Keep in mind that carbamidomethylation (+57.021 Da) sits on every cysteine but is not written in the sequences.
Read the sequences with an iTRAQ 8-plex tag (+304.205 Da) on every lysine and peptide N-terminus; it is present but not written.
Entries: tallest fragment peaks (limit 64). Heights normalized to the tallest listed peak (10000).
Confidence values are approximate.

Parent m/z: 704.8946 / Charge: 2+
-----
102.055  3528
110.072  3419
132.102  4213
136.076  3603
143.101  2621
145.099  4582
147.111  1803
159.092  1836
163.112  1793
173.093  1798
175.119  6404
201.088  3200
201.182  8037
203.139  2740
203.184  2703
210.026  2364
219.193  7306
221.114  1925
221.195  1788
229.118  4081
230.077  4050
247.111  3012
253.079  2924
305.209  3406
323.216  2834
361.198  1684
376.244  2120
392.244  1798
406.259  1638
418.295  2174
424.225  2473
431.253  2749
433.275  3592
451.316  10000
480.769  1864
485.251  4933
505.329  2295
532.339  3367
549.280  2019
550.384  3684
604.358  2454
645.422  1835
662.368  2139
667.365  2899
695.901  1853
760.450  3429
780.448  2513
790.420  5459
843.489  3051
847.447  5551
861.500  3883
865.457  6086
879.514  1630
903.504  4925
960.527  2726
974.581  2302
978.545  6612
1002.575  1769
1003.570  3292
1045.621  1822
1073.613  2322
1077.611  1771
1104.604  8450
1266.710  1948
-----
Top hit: SISEGSLVEAL [firm]
Calculated monoisotopic mass: 1407.7764 Da
Matched intensity: 19%
From protein: Gephyrin (C7M84_002958, A0A3R7SWB1)
Location: 637-647
Precursor neutral mass: 1407.775 Da
Cleavage: one end was not made by the enzyme
Interpreted peaks:
y1: 132.102
y2: 203.139
y4: 431.253
b1: 392.244
b2: 505.329
b6: 865.457
b7: 978.545
b8: 1077.611
b6-H2O: 847.447
b7-H2O: 960.527
immonium E: 102.055

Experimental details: The sample derives from Penaeus vannamei. The sample: material: hepatopancreas; treatment: white spot syndrome virus infection; time: 12 h post infection. The digesting enzyme was trypsin. Analysis was carried out on Q Exactive HF.